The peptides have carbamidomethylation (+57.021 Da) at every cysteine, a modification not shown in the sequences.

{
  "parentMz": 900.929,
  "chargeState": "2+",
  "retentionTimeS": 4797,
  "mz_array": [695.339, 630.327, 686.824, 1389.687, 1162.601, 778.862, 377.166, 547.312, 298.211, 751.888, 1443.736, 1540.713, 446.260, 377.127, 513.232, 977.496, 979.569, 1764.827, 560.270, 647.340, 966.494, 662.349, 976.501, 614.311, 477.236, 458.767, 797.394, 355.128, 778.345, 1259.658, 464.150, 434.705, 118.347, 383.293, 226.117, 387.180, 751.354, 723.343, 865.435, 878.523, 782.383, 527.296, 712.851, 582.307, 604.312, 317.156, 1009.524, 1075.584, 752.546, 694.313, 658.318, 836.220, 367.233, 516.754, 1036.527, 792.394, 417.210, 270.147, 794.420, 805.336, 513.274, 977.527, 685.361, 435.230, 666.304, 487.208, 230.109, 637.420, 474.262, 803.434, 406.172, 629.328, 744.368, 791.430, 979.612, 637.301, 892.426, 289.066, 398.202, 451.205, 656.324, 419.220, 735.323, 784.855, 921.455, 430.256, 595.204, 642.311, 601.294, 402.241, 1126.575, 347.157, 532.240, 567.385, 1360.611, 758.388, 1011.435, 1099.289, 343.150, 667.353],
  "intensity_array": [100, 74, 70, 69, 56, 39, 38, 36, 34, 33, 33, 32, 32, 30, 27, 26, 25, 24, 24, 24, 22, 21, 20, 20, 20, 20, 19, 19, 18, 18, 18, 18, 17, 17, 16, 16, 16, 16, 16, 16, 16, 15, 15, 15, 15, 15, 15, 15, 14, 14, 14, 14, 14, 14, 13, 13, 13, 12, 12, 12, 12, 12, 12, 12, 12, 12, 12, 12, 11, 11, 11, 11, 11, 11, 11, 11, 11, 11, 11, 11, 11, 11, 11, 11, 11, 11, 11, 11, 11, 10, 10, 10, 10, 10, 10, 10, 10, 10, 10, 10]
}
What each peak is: 1162.601 y(11); 778.862 y(14)^2; 377.166 a(3); 547.312 y(5); 446.260 y(4); 976.501 y(9); 1075.584 y(10); 892.426 parent-NH3^2
ID: MICSFSVDSLNTADLK 90%
Modifications: only the fixed ones
Calculated monoisotopic mass: 1799.8434 Da
Intensity explained: 13%
Backbone bonds with an ion: 6 of 15
Protein: UDP-glucose:glycoprotein glucosyltransferase (gpt1, Q09140)
Position in protein: 795-810
Organism: Schizosaccharomyces pombe
Observed mass: 1799.843 Da

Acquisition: Organism: Schizosaccharomyces pombe 927. Sample details: material: mitochondria; extract: anti-cMyc immunoprecipitate. Digestion of the proteins employed trypsin. MS instrument: timsTOF Pro.